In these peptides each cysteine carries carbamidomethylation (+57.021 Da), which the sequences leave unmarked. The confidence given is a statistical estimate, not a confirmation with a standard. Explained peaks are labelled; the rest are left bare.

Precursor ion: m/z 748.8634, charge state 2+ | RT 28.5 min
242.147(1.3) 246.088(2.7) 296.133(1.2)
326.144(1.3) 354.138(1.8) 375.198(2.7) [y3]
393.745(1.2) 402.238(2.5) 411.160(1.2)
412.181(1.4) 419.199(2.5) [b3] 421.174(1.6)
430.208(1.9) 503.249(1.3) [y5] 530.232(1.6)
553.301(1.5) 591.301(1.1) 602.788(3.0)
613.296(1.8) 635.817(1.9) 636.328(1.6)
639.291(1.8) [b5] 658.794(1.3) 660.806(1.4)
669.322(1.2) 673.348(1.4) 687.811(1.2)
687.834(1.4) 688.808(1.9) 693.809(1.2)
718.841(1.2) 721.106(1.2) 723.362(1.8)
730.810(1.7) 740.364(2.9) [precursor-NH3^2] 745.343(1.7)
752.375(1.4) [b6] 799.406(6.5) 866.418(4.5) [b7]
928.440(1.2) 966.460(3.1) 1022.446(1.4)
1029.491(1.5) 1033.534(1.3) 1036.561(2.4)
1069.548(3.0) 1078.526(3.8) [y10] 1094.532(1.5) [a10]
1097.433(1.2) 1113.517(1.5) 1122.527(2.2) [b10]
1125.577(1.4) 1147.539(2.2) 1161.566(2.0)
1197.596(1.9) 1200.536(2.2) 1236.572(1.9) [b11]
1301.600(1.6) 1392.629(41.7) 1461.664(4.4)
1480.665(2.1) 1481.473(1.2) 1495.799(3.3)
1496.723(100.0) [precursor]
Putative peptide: RFDGYLNQGANNK (confidence 90%)
Modifications: none
Chemical formula: C64H97N21O21
Calculated monoisotopic mass: 1495.7168 Da
Precursor mass error: -3.0 ppm
Share of listed intensity explained: 48%
Cleavages seen: 7 of 12
Source protein: Long-chain fatty acid transport protein 4 (SLC27A4, Q6P1M0)
Protein positions: 459-471
Taxon: Homo sapiens
Neutral mass: 1495.712 Da
Order not shown by the fragments: R1-D3, G4-Y5, G9-A10, N12-K13

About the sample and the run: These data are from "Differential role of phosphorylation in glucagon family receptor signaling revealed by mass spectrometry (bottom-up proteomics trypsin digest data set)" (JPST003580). Organism of origin: Homo sapiens. Protease: trypsin.